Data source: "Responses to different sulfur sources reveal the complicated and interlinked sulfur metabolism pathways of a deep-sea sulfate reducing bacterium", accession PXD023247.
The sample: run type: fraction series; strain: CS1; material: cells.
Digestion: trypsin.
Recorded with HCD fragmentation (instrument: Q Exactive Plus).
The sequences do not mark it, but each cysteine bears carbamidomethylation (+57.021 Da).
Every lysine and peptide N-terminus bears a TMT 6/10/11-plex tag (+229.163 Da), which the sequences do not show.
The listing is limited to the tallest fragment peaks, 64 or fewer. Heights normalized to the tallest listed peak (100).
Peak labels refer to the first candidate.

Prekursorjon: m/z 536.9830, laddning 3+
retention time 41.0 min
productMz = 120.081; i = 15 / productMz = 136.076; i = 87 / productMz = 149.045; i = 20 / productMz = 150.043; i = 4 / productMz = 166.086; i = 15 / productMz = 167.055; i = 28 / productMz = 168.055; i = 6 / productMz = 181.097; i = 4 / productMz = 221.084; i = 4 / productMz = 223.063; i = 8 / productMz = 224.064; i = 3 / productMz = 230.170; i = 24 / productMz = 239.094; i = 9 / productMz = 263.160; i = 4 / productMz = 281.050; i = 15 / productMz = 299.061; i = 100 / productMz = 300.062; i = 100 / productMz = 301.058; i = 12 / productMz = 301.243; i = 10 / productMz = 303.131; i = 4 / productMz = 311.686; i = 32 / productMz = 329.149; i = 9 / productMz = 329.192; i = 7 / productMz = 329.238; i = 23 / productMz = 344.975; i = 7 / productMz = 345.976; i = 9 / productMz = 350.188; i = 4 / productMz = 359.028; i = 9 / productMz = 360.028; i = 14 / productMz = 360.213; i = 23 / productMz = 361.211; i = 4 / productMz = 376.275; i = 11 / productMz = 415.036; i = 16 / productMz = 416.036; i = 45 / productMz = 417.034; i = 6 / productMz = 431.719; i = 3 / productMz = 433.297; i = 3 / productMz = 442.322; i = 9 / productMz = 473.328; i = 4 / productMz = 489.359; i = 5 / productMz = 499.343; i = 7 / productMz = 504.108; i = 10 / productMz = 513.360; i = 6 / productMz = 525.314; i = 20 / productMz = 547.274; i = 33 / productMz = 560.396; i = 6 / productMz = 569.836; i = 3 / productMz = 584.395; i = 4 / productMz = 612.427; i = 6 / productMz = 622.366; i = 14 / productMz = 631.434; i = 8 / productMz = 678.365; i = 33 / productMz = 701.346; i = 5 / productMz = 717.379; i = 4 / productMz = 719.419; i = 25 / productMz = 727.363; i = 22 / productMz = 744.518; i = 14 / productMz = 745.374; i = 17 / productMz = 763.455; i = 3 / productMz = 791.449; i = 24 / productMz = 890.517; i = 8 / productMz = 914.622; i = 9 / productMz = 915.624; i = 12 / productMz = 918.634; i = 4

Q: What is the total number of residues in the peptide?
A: It contains 13 residues.

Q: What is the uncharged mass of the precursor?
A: 1607.927 Da; that is (m/z − 1.00728) times 3.

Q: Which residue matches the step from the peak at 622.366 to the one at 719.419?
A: Gap 97.053: proline (P), residue mass 97.053.

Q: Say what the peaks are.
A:
* 329.192 = y3
* 525.314 = y5
* 263.160 = y5^2
* 622.366 = y6
* 311.686 = y6^2
* 719.419 = y7
* 360.213 = y7^2
* 329.238 = b1
* 678.365 = b4
* 791.449 = b5
* 890.517 = b6
* 301.243 = a1
* 763.455 = a5
* 136.076 = imm Y
* 230.170 = whole tag

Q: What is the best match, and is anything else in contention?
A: VYGEIVPPPVPGR
Probability: 99%
Alternative assignments: nothing close

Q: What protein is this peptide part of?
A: NAD-dependent succinate-semialdehyde dehydrogenase (E8L03_12725, A0ABX6NGP5), residues 126 to 138; number of other genes with the same peptide: 1.

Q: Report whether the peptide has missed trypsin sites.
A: The peptide contains none.

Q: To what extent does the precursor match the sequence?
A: The expected m/z is 536.9819, making the error +2.1 ppm.

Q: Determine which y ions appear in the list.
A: y3, y5, y6 and y7.